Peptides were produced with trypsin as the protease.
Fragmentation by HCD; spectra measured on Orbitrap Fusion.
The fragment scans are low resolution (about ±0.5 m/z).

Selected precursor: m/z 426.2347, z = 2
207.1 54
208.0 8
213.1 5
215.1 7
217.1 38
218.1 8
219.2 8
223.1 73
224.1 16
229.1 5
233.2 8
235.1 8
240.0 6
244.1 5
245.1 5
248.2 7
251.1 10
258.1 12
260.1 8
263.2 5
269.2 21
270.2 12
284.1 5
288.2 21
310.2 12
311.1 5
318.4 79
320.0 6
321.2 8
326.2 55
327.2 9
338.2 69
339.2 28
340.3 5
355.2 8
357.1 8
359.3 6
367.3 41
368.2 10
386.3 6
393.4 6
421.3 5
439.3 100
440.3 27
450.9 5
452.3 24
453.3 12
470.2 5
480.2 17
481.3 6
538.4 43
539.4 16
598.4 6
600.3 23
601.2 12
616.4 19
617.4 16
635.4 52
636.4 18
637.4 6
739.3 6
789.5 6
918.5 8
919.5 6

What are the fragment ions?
[(269.2, "y_2 +LH"), (326.2, "y_3 +G"), (439.3, "y_4 +I"), (538.4, "y_5 +V"), (635.4, "y_6 +P"), (318.4, "y_6^2+"), (217.1, "b_2 +SE"), (251.1, "y_2-18"), (421.3, "y_4-18"), (440.3, "y_4 iso1"), (539.4, "y_5 iso1"), (636.4, "y_6 iso1")]

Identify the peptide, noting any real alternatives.
1. SEPVIGLH (prob. 99%)

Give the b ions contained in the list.
b2.

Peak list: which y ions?
y2, y3, y4, y5 and y6.